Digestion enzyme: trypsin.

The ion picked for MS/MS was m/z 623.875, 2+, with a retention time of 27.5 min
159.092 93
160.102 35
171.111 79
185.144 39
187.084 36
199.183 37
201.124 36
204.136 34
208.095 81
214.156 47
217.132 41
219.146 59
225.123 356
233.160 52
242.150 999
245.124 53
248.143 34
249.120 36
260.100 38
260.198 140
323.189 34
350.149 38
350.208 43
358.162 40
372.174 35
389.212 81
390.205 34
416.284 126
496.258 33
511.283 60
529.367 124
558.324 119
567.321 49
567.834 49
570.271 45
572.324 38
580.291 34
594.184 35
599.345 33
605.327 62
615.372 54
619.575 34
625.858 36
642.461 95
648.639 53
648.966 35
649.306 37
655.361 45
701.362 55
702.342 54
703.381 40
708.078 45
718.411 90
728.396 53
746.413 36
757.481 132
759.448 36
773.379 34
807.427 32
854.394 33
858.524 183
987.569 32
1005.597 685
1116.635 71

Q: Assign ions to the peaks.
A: 260.198 y2 +IK, 416.284 y4 +GV, 529.367 y5 +L, 642.461 y6 +I, 757.481 y7 +D, 858.524 y8 +T, 1005.597 y9 +F, 567.321 y10(2+) +Q, 242.150 b2 +LQ, 389.212 b3 +F, 987.569 b9, 1116.635 y10-17, 558.324 y10-18(2+), 225.123 b2-17, 701.362 b6-17, 214.156 a2, 615.372 precursor-17(2+), 171.111 int. LG

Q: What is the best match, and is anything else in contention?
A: LQFTDILGVIK (almost certain)